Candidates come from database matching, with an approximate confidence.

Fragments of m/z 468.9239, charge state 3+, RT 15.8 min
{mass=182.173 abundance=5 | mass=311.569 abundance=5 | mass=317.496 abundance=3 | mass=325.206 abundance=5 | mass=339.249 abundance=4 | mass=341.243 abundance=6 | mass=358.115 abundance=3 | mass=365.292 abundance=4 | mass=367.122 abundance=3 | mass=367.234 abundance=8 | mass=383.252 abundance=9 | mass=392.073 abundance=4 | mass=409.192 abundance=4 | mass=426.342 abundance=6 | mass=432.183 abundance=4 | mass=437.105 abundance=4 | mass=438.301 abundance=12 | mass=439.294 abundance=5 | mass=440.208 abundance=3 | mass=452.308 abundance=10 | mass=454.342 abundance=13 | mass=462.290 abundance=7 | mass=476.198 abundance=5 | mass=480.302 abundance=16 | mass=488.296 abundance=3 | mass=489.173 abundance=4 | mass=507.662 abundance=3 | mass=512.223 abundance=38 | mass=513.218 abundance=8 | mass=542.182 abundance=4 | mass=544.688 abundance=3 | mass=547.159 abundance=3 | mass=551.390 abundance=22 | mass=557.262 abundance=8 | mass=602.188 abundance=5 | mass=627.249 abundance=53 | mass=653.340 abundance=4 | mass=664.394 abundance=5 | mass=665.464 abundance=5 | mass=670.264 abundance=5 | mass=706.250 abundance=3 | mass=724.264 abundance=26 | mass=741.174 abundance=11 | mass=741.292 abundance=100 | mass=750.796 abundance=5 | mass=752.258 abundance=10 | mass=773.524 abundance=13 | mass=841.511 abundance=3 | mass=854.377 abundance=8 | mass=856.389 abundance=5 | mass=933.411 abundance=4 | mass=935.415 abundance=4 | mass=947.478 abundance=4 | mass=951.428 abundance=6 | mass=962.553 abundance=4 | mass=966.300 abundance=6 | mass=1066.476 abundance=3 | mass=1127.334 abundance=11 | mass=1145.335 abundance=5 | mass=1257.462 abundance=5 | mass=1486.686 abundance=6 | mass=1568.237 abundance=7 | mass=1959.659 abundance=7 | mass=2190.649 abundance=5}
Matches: {"VKLLPLNDCRYA": 0.99}
Calculated monoisotopic mass: 1403.7595 Da | Precursor mass error: -6.8 ppm | Explained intensity: 49% | Bonds covered: 6 of 11 | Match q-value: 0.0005 | Source protein: Cofilin-2 (Cfl2, P45591) | Residues: 72-83 | Protein's organism: Mus musculus | Measured neutral mass: 1403.750 Da | Order not shown by the fragments: K2-L4, C9-A12
Peak labels:
{mass=182.173 abundance=5 ann=? | mass=311.569 abundance=5 ann=? | mass=317.496 abundance=3 ann=? | mass=325.206 abundance=5 ann=? | mass=339.249 abundance=4 ann=? | mass=341.243 abundance=6 ann=? | mass=358.115 abundance=3 ann=? | mass=365.292 abundance=4 ann=? | mass=367.122 abundance=3 ann=? | mass=367.234 abundance=8 ann=? | mass=383.252 abundance=9 ann=? | mass=392.073 abundance=4 ann=? | mass=409.192 abundance=4 ann=? | mass=426.342 abundance=6 ann=a4 | mass=432.183 abundance=4 ann=? | mass=437.105 abundance=4 ann=? | mass=438.301 abundance=12 ann=? | mass=439.294 abundance=5 ann=? | mass=440.208 abundance=3 ann=int PLND | mass=452.308 abundance=10 ann=? | mass=454.342 abundance=13 ann=b4 | mass=462.290 abundance=7 ann=? | mass=476.198 abundance=5 ann=? | mass=480.302 abundance=16 ann=? | mass=488.296 abundance=3 ann=? | mass=489.173 abundance=4 ann=? | mass=507.662 abundance=3 ann=? | mass=512.223 abundance=38 ann=y4 | mass=513.218 abundance=8 ann=? | mass=542.182 abundance=4 ann=? | mass=544.688 abundance=3 ann=? | mass=547.159 abundance=3 ann=? | mass=551.390 abundance=22 ann=b5 | mass=557.262 abundance=8 ann=? | mass=602.188 abundance=5 ann=? | mass=627.249 abundance=53 ann=y5 | mass=653.340 abundance=4 ann=y11++ | mass=664.394 abundance=5 ann=? | mass=665.464 abundance=5 ann=? | mass=670.264 abundance=5 ann=? | mass=706.250 abundance=3 ann=? | mass=724.264 abundance=26 ann=y6-NH3 | mass=741.174 abundance=11 ann=? | mass=741.292 abundance=100 ann=y6 | mass=750.796 abundance=5 ann=? | mass=752.258 abundance=10 ann=? | mass=773.524 abundance=13 ann=? | mass=841.511 abundance=3 ann=? | mass=854.377 abundance=8 ann=y7 | mass=856.389 abundance=5 ann=? | mass=933.411 abundance=4 ann=y8-H2O | mass=935.415 abundance=4 ann=? | mass=947.478 abundance=4 ann=? | mass=951.428 abundance=6 ann=y8 | mass=962.553 abundance=4 ann=? | mass=966.300 abundance=6 ann=? | mass=1066.476 abundance=3 ann=? | mass=1127.334 abundance=11 ann=? | mass=1145.335 abundance=5 ann=? | mass=1257.462 abundance=5 ann=? | mass=1486.686 abundance=6 ann=? | mass=1568.237 abundance=7 ann=? | mass=1959.659 abundance=7 ann=? | mass=2190.649 abundance=5 ann=?}

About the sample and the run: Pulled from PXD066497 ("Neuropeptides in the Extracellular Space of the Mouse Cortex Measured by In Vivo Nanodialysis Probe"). Species: Mus musculus. Data were acquired on peptides that had not been treated with a protease. The instrument was timsTOF Pro.